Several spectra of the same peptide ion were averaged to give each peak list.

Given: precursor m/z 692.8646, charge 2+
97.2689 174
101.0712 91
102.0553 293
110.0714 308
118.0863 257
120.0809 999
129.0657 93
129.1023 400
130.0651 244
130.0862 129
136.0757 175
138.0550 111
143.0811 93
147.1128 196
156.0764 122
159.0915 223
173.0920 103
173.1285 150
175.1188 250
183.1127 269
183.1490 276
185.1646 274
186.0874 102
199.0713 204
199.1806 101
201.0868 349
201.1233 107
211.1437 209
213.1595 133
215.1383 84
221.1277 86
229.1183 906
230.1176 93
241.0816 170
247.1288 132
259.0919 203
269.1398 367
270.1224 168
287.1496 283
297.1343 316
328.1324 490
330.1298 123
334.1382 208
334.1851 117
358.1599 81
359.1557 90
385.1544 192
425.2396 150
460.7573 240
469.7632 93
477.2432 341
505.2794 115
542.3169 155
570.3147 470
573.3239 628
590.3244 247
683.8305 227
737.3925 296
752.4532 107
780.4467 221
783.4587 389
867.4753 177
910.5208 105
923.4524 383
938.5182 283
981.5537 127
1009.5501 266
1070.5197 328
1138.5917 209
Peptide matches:
  RLGGWPLSAAEEV	0.99
Modifications: none; Molecular formula: C62H97N17O19; Explained intensity: 31%; Source protein: Ribonuclease T (rnt, P30014); Protein's organism: Escherichia coli
Peak labels: [(229.1183, "y2-18"), (570.3147, "b5"), (102.0553, "immonium E"), (938.5182, "b9"), (1009.5501, "b10"), (118.0863, "y1"), (460.7573, "b9-18^2"), (159.0915, "immonium W"), (780.4467, "b7"), (1138.5917, "b11"), (867.4753, "b8"), (542.3169, "a5"), (425.2396, "b8-18^2"), (247.1288, "y2"), (981.5537, "a10"), (330.1298, "int AEE"), (334.1851, "b6^2"), (505.2794, "b10^2"), (752.4532, "a7"), (910.5208, "a9"), (230.1176, "y2-18 13C"), (469.7632, "b9^2"), (359.1557, "int SAAE"), (358.1599, "y3-18")]

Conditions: Species sampled: Escherichia coli. Spectra were acquired by HCD fragmentation.